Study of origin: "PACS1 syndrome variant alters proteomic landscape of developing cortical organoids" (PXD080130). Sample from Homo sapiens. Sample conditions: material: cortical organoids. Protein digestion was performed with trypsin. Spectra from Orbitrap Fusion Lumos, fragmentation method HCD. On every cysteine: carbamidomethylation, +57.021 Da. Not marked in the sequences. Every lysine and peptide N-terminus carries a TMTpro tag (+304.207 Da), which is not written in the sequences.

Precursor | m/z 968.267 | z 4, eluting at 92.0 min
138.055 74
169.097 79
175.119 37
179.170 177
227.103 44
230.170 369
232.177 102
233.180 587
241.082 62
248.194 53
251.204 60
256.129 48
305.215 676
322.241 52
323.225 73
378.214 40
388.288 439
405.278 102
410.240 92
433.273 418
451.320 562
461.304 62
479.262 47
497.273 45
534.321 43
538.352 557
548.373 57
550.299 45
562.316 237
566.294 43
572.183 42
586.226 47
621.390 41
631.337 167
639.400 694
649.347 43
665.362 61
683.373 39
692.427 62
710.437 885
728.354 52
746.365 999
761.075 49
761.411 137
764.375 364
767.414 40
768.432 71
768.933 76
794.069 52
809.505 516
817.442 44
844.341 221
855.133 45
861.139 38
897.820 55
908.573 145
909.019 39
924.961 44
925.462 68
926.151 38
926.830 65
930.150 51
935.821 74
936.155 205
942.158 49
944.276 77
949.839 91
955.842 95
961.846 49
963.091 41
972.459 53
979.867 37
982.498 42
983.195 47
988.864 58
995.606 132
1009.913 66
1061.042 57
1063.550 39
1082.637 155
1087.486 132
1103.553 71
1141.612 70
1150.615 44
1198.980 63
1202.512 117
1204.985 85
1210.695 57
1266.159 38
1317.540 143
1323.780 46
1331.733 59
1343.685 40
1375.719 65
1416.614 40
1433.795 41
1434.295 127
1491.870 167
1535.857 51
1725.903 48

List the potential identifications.
  QES[Phospho]DPEDDDVKKPALQSSVVATSK - 99%

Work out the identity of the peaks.
451.320 y1+; 538.352 y2+; 639.400 y3+; 710.437 y4+; 809.505 y5+; 908.573 y6+; 995.606 y7+; 1082.637 y8+; 1210.695 y9+; 1323.780 y10+; 1491.870 y12+; 433.273 b1+; 562.316 b2+; 844.341 b4+; 930.150 b16+++; 621.390 y3-H2O+; 692.427 y4-H2O+; 631.337 b3-H3PO4+; 746.365 b4-H3PO4+; 972.459 b6-H3PO4+; 1087.486 b7-H3PO4+; 1202.512 b8-H3PO4+; 1317.540 b9-H3PO4+; 1416.614 b10-H3PO4+; 924.961 b11-H3PO4++; 405.278 a1+; 534.321 a2+; 169.097 int PA; 227.103 int PE; 410.240 int PALQ; 497.273 int PALQS; 572.183 int PEDDD; 305.215 whole tag; 925.462 b11-H3PO4++ iso1

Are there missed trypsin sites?
Yes, 1; the enzyme did not cut after K11.